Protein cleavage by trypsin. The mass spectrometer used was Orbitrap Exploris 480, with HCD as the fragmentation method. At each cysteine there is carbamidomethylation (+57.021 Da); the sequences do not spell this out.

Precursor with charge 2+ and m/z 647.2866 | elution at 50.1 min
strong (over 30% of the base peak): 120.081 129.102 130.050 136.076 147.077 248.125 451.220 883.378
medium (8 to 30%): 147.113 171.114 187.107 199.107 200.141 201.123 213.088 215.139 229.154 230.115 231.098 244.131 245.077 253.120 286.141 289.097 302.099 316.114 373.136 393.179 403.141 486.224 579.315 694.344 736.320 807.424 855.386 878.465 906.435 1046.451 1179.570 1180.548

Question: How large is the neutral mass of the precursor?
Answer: 1292.559 Da [(m/z − 1.00728) × 2].

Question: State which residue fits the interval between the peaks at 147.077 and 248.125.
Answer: The difference is 101.048, which corresponds to threonine (T), residue mass 101.048.

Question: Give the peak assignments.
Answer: 147.077 = y1 +Q | 248.125 = y2 +T | 200.141 = b2 +KA | 736.320 = b6 | 883.378 = b7 +F | 1046.451 = b8 +Y | 130.050 = y1-NH3 | 230.115 = y2-H2O | 231.098 = y2-NH3 | 393.179 = y3-H2O | 855.386 = a7 | 245.077 = int ED | 120.081 = Imm-F | 136.076 = Imm-Y

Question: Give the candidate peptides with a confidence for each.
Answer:
#1 KAYEEDFYTQ	99%